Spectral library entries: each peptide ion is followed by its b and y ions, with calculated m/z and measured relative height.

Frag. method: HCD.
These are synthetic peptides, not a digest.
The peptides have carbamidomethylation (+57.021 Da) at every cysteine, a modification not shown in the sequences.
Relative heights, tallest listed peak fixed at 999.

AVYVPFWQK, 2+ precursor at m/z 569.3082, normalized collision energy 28
147.11=10 "y1"
171.11=170 "b2"
275.17=30 "y2"
334.18=360 "b3"
353.19=130 "y5(2+)"
433.24=40 "b4"
461.25=90 "y3"
608.32=30 "y4"
705.37=999 "y5"
804.44=160 "y6"
967.50=340 "y7"

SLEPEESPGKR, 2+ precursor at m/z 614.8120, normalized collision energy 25
175.12=20 "y1"
201.12=280 "b2"
330.17=140 "b3"
450.23=999 "y8(2+)"
457.29=40 "y4"
514.75=200 "y9(2+)"
544.32=60 "y5"
571.30=20 "y10(2+)"
673.36=40 "y6"
685.30=10 "b6"
772.34=10 "b7"
802.41=30 "y7"
899.46=519 "y8"
1028.50=60 "y9"

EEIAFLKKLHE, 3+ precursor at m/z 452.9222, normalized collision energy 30
148.06=250 "y1"
259.09=50 "b2"
285.12=110 "y2"
327.70=50 "y5(2+)"
384.24=280 "y6(2+)"
398.20=40 "y3"
457.78=390 "y7(2+)"
493.30=999 "y8(2+)"
526.30=110 "y4"
549.84=320 "y9(2+)"
605.35=100 "b10(2+)"
614.36=70 "y10(2+)"
654.39=190 "y5"
767.48=130 "y6"
914.55=40 "y7"
985.58=30 "y8"

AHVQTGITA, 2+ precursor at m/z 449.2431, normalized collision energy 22
191.10=869 "y2"
209.10=40 "b2"
297.65=30 "b6(2+)"
308.17=40 "b3"
354.20=80 "b7(2+)"
404.72=669 "b8(2+)"
436.23=50 "b4"
537.28=30 "b5"
594.30=260 "b6"
689.38=40 "y7"
707.38=999 "b7"
808.43=90 "b8"

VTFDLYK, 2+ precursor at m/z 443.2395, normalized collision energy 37
147.11=470 "y1"
201.12=310 "b2"
310.18=999 "y2"
348.19=50 "b3"
423.26=350 "y3"
538.29=320 "y4"
685.36=270 "y5"
786.40=250 "y6"

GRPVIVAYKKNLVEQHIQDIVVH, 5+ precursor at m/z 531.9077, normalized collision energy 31
156.08=829 "y1"
214.13=70 "b2"
255.15=210 "y2"
262.17=60 "b5(2+)"
311.18=20 "b3"
311.71=70 "b6(2+)"
347.22=20 "b7(2+)"
354.21=60 "y3"
410.25=949 "b4"
467.30=50 "y4"
480.77=80 "y8(2+)"
523.34=999 "b5"
544.80=40 "y9(2+)"
557.98=20 "y14(3+)"
582.32=70 "y5"
600.68=110 "y15(3+)"
609.32=110 "y10(2+)"
611.69=90 "b16(3+)"
613.87=30 "b11(2+)"
622.40=150 "b6"
649.38=70 "b17(3+)"
655.03=240 "y16(3+)"
658.85=70 "y11(2+)"
670.41=30 "b12(2+)"
678.71=539 "y17(3+)"
692.07=10 "b18(3+)"
693.44=20 "b7"
710.38=130 "y6"
711.73=330 "y18(3+)"
715.39=40 "y12(2+)"
730.41=100 "b19(3+)"
749.43=30 "y19(3+)"
768.11=40 "b20(3+)"
772.41=70 "y13(2+)"
823.47=80 "y7"
836.46=90 "y14(2+)"
848.50=20 "b15(2+)"
900.51=30 "y15(2+)"
960.53=30 "y8"
982.04=20 "y16(2+)"

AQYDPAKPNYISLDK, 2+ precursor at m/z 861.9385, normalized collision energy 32
147.11=200 "y1"
200.10=999 "b2"
262.14=350 "y2"
363.17=70 "b3"
375.22=140 "y3"
462.26=380 "y4"
478.19=130 "b4"
539.30=70 "y9(2+)"
574.77=20 "b10(2+)"
575.25=60 "b5"
575.34=50 "y5"
623.35=400 "y11(2+)"
646.28=90 "b6"
680.86=70 "y12(2+)"
738.40=50 "y6"
762.39=110 "y13(2+)"
774.38=40 "b7"
826.42=20 "y14(2+)"
852.45=40 "y7"
949.50=859 "y8"
1077.59=110 "y9"
1148.63=80 "y10"
1245.68=569 "y11"
1261.62=40 "b11"
1348.65=20 "b12"
1360.71=120 "y12"
1523.77=90 "y13"
1576.76=40 "b14"

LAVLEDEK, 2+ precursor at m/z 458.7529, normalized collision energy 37
147.11=340 "y1"
185.13=999 "b2"
276.16=809 "y2"
284.20=180 "b3"
391.18=689 "y3"
520.22=569 "y4"
633.31=849 "y5"
732.38=480 "y6"
803.41=320 "y7"

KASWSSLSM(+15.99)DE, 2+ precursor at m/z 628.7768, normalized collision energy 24
148.06=370 "y1"
200.14=100 "b2"
263.09=999 "y2"
287.17=140 "b3"
410.12=400 "y3"
424.22=30 "b8(2+)"
473.25=370 "b4"
497.15=709 "y4"
497.74=60 "b9(2+)"
555.25=410 "b10(2+)"
560.28=260 "b5"
610.24=130 "y5"
647.31=180 "b6"
697.27=150 "y6"
760.40=829 "b7"
784.30=160 "y7"
847.43=320 "b8"
970.38=60 "y8"
994.47=460 "b9"
1057.41=30 "y9"
1109.49=220 "b10"

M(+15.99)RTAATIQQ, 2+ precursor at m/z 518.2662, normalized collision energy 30
147.08=659 "y1"
275.14=220 "y2"
324.66=140 "b6(2+)"
381.20=60 "b7(2+)"
476.23=60 "b4"
547.27=230 "b5"
648.31=979 "b6"
761.40=999 "b7"
889.46=699 "b8"

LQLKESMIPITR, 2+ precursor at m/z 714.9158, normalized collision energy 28
175.12=182 "y1"
242.15=908 "b2"
355.23=272 "b3"
486.30=726 "y4"
537.80=272 "y9(2+)"
594.34=636 "y10(2+)"
599.39=182 "y5"
612.37=272 "b5"
658.37=182 "y11(2+)"
730.43=182 "y6"
817.46=636 "y7"
943.53=182 "b8"
946.50=999 "y8"
1074.60=454 "y9"
1187.68=454 "y10"